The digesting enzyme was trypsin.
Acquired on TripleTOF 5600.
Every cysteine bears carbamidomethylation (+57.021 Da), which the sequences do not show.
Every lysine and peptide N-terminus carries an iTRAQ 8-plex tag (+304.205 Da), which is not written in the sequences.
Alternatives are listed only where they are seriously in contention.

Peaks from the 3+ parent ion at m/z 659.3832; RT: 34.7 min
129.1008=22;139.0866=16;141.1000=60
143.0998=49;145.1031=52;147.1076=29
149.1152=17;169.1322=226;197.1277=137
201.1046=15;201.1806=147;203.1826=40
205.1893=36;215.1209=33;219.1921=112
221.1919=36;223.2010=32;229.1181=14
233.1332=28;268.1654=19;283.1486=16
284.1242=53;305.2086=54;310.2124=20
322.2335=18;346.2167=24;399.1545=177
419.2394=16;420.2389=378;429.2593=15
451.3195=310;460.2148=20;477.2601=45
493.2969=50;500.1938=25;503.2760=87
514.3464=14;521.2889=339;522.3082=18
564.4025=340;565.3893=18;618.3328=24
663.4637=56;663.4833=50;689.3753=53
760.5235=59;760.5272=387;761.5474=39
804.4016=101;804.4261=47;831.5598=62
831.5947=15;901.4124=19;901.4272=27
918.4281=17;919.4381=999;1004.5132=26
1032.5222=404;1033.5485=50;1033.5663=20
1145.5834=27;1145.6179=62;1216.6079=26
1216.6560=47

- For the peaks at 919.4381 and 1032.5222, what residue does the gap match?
  The residue matching the gap of 113.0841 is leucine or isoleucine (L/I), residue mass 113.0841.

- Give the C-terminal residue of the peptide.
  Lysine, K.

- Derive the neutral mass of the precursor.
  1975.128 Da. Working: subtract the proton mass 1.00728 from the m/z, then multiply by 3.

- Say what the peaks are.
    451.3195 y1
  564.4025 y2
  663.4637 y3
  760.5235 y4
  831.5598 y5
  420.2389 b1
  521.2889 b2
  618.3328 b3
  689.3753 b4
  804.4016 b5
  919.4381 b6
  1032.5222 b7
  1145.5834 b8
  1216.6560 b9
  503.2760 b2-H2O
  901.4272 b6-H2O
  493.2969 a2
  1004.5132 a7
  169.1322 int(PV-CO)
  197.1277 int(PV)
  229.1181 int(DL)
  268.1654 int(APV)
  284.1242 int(PAD)
  310.2124 int(PVL)

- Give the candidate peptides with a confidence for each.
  {"DTPADDLLAPVLK": "confident"}

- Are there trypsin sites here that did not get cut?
  Missed cleavages: none.

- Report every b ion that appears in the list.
  b1, b2, b3, b4, b5, b6, b7, b8 and b9.